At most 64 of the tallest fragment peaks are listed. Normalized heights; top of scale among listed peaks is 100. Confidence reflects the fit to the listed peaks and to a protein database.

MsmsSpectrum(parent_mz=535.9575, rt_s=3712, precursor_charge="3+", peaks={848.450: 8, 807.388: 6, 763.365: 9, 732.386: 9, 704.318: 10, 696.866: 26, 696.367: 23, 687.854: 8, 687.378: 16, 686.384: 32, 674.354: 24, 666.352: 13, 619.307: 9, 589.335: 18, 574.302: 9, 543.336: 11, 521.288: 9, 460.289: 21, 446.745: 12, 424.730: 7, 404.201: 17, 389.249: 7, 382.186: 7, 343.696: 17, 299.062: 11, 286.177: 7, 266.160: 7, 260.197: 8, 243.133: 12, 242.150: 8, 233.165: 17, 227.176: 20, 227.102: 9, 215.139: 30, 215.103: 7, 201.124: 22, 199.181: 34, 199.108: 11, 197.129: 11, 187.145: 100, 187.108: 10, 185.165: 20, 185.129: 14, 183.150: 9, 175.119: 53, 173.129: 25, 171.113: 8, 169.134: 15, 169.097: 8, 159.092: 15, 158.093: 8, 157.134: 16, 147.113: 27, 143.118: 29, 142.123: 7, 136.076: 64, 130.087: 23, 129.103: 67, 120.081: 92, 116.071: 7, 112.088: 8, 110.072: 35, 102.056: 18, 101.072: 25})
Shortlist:
1) TIAIIAEGIPEALTR, carrying a calcium ion in place of two protons (+37.947 Da) at an undetermined site: 0.90
Fragment ions:
- imm. E, 102.06
- imm. R-NH3, 112.09
- y1-NH3, 158.09
- y1, 175.12
- a2, 187.15
- b2-H2O, 197.13
- b2, 215.14
- b3, 286.18
- y6++, 343.70
- y3, 389.25
- y4, 460.29
- y5, 589.34
- y6, 686.38
- y13-NH3++, 687.85
- y13++, 696.37
- y13++ isotope, 696.87
- b8, 807.39

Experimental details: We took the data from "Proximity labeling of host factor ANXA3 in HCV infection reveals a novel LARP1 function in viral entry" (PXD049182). Sample details: organism: Homo sapiens; hepatitis C virus; strain: Huh7.5; material: cell lysate streptavidin pull-down; extract: biotinylated proteins, streptavidin enrichment, in-gel trypsin digest. Enzyme: trypsin. Spectra were recorded on Q Exactive using HCD fragmentation.